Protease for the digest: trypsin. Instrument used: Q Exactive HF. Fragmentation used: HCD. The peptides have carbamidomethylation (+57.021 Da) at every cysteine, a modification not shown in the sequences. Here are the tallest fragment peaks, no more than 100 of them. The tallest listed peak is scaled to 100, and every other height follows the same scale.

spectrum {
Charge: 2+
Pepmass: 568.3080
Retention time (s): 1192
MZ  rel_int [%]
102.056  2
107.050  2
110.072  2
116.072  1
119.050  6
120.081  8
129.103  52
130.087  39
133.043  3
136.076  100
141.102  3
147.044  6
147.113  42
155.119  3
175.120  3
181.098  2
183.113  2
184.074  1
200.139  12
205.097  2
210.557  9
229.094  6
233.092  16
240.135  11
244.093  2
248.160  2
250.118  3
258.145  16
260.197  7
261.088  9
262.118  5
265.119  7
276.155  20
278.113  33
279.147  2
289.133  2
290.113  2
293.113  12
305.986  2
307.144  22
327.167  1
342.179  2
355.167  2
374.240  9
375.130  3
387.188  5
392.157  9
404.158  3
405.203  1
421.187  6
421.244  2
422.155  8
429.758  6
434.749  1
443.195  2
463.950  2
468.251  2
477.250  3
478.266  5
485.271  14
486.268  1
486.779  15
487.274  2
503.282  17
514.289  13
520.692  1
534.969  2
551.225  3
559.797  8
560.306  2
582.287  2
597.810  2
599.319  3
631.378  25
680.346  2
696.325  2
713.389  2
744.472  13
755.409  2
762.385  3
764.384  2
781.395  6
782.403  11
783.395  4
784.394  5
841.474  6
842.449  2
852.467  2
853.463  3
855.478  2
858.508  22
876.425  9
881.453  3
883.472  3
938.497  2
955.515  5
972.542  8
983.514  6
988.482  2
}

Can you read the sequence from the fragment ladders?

A precursor at m/z 568.3080 with charge 2+ means a neutral mass of 1134.601 Da.

Beginning at water plus a proton (19.018), read the y ions from the C-terminus:
y1 147.113: +128.095 = K
y2 260.197: +113.084 = L/I
y3 374.240: +114.043 = N
y4 503.282: +129.042 = E
y5 631.378: +128.096 = K
y7 858.508: +227.130 = perhaps A + R, or L/I + N, or Q + V (order unknown)
y8 972.542: +114.034 = N
From the end of the y ladder to the whole peptide (MH+): 163.07 = Y

b series, read from the N-terminus, beginning at a proton (1.007):
b2 278.113: +277.106 = perhaps N + Y (order unknown)
b3 392.157: +114.044 = N
b ion 762.385: +370.228 = a gap (residues unknown)
b ion 876.425: +114.040 = N
From: last b ion; to: whole peptide (MH+ - H2O); difference: 241.17 = perhaps K + L/I (order unknown)

Across the two ladders, b 392.157 to the complement of y 631.378: 113.08 = L/I

The sequence assigned to this spectrum is YNNLKENIK, and its computed mass is 1134.603 Da. Note that the steps do not separate L from I.

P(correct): 0.99
Fragment assignments: immonium Y at 136.076; y_1-H2O at 129.103; y_1 at 147.113; y_1-NH3 at 130.087; b_2 at 278.113; y_5 at 631.378; y_7 at 858.508; y_4 at 503.282; internal KE at 258.145; y_8++ at 486.779; y_4-H2O at 485.271; internal KE-H2O at 240.135; b_3 at 392.157; b_2-NH3 at 261.088; b_7 at 876.425; y_3 at 374.240; precursor-NH3++ at 559.797; y_8 at 972.542; y_2 at 260.197; y_7-NH3 at 841.474; y_7++ at 429.758; internal NN at 229.094; y_8-NH3++ at 478.266; y_8-NH3 at 955.515; a_2 at 250.118; b_6 at 762.385; b_3-NH3 at 375.130; internal NNL at 342.179; internal EN at 244.093; immonium E at 102.056; y_7-NH3++ at 421.244